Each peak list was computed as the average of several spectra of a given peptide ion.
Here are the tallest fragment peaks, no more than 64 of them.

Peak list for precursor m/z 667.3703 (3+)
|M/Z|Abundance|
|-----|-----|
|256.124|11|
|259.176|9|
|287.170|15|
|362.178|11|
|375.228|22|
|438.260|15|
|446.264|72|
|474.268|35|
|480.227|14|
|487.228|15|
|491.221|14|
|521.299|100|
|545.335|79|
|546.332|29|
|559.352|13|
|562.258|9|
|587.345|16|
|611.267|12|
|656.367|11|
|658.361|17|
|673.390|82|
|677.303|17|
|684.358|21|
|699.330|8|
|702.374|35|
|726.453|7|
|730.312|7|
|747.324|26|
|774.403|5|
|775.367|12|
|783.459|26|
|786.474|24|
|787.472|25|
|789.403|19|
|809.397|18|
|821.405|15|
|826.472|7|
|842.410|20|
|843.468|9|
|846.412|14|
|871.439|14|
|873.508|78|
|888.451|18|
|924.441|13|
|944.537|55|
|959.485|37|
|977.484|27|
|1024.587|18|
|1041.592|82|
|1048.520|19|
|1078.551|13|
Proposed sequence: LVNFIDWAPASIQVALSR, 0.99
Mods: none
Chemical formula: C93H146N24O25
Explained intensity: 66%
Residues whose order the peaks leave open: L1-F4, L16-R18
Peaks accounted for: 521.30: y(10)++, 673.39: y(6), 1041.59: y(10), 545.34: y(5), 873.51: y(8), 446.26: y(4), 944.54: y(9), 959.49: b(8), 474.27: b(4), 702.37: b(6), 546.33: y(5) iso1, 787.47: y(7) iso1, 786.47: y(7), 375.23: y(3), 684.36: b(6)-H2O, 888.45: b(7), 587.35: b(5), 559.35: a(5), 256.12: int(PAS), 656.37: y(6)-NH3, 562.26: int(FIDW)

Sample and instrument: Source organism: Zea mays. Fragmentation was done with CID.